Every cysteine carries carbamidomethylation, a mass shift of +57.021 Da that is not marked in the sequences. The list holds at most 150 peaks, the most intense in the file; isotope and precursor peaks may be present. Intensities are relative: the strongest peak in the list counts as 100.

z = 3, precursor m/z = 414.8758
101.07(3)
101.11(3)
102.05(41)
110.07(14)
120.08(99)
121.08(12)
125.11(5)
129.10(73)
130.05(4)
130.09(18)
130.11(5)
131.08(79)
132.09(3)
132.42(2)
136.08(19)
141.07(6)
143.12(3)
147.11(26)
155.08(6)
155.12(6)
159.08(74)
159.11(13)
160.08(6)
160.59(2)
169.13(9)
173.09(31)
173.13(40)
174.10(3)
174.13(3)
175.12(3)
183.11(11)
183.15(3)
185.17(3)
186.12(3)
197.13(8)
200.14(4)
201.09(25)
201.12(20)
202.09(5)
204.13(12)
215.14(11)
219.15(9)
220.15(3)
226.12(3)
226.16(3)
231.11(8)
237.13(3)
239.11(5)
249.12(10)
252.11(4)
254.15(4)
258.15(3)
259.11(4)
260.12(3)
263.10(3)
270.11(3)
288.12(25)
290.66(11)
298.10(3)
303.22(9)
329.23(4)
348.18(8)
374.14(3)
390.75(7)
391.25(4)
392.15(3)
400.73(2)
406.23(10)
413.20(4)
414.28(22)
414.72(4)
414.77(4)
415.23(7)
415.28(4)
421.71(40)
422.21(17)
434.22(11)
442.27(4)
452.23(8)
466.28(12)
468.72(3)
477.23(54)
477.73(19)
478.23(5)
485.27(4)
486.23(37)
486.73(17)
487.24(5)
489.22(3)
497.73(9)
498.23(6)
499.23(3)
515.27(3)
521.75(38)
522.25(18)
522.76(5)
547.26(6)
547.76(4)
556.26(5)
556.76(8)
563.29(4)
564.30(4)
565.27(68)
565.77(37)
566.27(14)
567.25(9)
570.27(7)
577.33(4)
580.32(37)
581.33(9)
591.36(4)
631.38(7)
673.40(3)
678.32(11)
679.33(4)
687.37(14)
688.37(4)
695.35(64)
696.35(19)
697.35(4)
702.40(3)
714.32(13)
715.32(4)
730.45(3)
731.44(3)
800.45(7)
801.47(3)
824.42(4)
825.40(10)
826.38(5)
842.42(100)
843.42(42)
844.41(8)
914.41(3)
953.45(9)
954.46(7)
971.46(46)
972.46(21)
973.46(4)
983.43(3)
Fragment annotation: 842.42 is y6+ | 120.08 is immonium F | 131.08 is internal SA-CO | 159.08 is internal SA | 129.10 is y1-H2O+ | 565.27 is y9++ | 695.35 is y5+ | 477.23 is y7-H2O++ | 971.46 is y7+ | 843.42 is y6+ isotope | 102.05 is immonium E | 173.13 is a2+ | 421.71 is y6++ | 521.75 is y8++ | 580.32 is y4+ | 565.77 is y9++ isotope | 486.23 is y7++ | 173.09 is internal AE-CO | 147.11 is y1+ | 201.09 is internal AE | 288.12 is internal SAE | 972.46 is y7+ isotope | 201.12 is b2+ | 136.08 is immonium Y | 477.73 is y7-H2O++ isotope | 696.35 is y5+ isotope | 130.09 is y1-NH3+ | 522.25 is y8++ isotope | 486.73 is y7++ isotope | 422.21 is y6++ isotope | 566.27 is y9++ 2nd isotope | 121.08 is immonium F isotope | 466.28 is y3+ | 290.66 is y4++ | 183.11 is b2-H2O+ | 678.32 is y5-NH3+ | 825.40 is y6-NH3+ | 581.33 is y4+ isotope | 303.22 is y2+ | 953.45 is y7-H2O+ | 348.18 is y5++ | 844.41 is y6+ 2nd isotope | 954.46 is y7-H2O+ isotope | 141.07 is internal SA-H2O | 160.08 is internal SA isotope | 556.26 is y9-H2O++ | 487.24 is y7++ 2nd isotope | 478.23 is y7-H2O++ 2nd isotope | 130.11 is y1-H2O+ isotope | 202.09 is internal AE isotope | 563.29 is y4-NH3+ | 973.46 is y7+ 2nd isotope | 679.33 is y5-NH3+ isotope | 254.15 is b3-H2O+ | 270.11 is internal SAE-H2O | 174.13 is a2+ isotope | 174.10 is internal AE-CO isotope | 263.10 is internal FD | 101.11 is immonium K | 392.15 is internal EFD | 132.09 is internal SA-CO isotope
Putative IDs:
* LSAEFDNYRK - 0.99
Molecular formula: C55H83N15O18
Calculated mass: 1241.6041 Da
Bond coverage: 9 of 9

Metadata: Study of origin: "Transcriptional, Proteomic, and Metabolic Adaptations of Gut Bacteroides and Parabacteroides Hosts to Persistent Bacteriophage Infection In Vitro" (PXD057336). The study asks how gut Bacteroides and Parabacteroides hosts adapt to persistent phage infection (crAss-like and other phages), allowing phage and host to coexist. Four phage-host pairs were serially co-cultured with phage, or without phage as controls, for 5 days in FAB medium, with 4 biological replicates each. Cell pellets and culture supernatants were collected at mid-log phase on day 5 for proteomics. enzyme=trypsin. Which instrument and fragmentation? Orbitrap Exploris 480 and HCD.